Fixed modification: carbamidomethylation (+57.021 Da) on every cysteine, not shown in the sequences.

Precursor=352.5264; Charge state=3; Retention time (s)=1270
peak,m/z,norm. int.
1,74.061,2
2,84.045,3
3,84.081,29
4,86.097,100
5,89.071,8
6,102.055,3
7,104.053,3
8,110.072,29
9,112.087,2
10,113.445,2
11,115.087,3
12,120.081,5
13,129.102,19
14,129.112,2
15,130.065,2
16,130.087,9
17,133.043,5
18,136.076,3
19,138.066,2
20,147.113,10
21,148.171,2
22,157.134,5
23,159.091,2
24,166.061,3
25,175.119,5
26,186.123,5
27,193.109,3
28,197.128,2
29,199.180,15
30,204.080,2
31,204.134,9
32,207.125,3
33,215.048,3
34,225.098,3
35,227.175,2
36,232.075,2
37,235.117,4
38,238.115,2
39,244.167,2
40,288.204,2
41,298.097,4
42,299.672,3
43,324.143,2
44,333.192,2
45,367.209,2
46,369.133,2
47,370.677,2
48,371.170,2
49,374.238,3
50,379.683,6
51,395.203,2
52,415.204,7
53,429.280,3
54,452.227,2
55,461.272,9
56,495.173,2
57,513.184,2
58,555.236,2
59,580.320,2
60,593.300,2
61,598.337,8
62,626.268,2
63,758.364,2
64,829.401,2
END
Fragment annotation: y1 +K 147.113, y1++ 74.061, y2 +G 204.134, y4 +GI 374.238, y5 +S 461.272, y6 +H 598.337, y6++ 299.672, y7 +C 758.364, y7++ 379.683, y8 +A 829.401, y8++ 415.204, b2 +LL 227.175, y1-H2O 129.102, y1-NH3 130.087, y2-H2O 186.123, y6-H2O 580.320, y7-H2O++ 370.677, y7-NH3++ 371.170, a2 199.180, int AC-CO 204.080, int HS 225.098, int AC 232.075, int CH 298.097, int ACH 369.133, int HSGI 395.203, K-NH3 immonium 84.081, L/I immonium 86.097, H immonium 110.072, C(cam) immonium 133.043
Suggested sequence: LLACHSGIGK
Estimated confidence: 99%
Mods: only the fixed ones | Elemental formula: C45H78N14O13S | Explained intensity: 75% | Backbone bonds with an ion: 7 of 9 | Protein match: 3-oxoacyl-[acyl-carrier-protein] synthase (M513_12641, A0A085N3R4) | Taxon: Trichuris suis | Residues whose order the peaks leave open: G7-I8

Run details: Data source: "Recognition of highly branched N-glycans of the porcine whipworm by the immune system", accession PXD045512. Sample organism: Trichuris suis. Digested with trypsin. The data come from Q Exactive.